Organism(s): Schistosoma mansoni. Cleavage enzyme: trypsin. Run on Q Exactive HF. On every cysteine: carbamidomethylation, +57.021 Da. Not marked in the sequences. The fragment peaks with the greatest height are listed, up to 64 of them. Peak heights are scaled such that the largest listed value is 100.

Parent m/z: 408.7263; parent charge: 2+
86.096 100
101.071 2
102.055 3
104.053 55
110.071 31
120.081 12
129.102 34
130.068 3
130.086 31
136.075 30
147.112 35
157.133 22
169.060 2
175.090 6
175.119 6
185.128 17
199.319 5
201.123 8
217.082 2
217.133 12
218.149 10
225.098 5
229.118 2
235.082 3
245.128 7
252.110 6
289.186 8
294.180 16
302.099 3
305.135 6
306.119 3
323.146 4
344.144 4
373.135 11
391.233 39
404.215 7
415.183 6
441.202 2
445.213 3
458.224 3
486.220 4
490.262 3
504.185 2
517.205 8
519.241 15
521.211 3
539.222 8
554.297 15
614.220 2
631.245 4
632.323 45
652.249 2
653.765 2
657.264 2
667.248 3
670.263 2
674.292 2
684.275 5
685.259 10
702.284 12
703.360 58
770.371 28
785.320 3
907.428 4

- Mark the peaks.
  86.096	Imm-L/I
703.360	y_7
632.323	y_6
147.112	y_1
129.102	y_1-H2O
130.086	y_1-NH3
157.133	a_2
185.128	b_2
519.241	y_5
373.135	DDAA internal
218.149	y_2
289.186	y_3
201.123	y_2-NH3
404.215	y_4
415.183	ALDD internal
344.144	LDD internal
302.099	DDA internal
229.118	LD internal

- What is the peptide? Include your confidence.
  IALDDAAK, probability 99%
Probably co-isolated: MANHSEYPFK (3+), giving y_2 294.180, y_3 391.233, y_4 554.297, b_6 670.263, y_6 770.371, y_7 907.428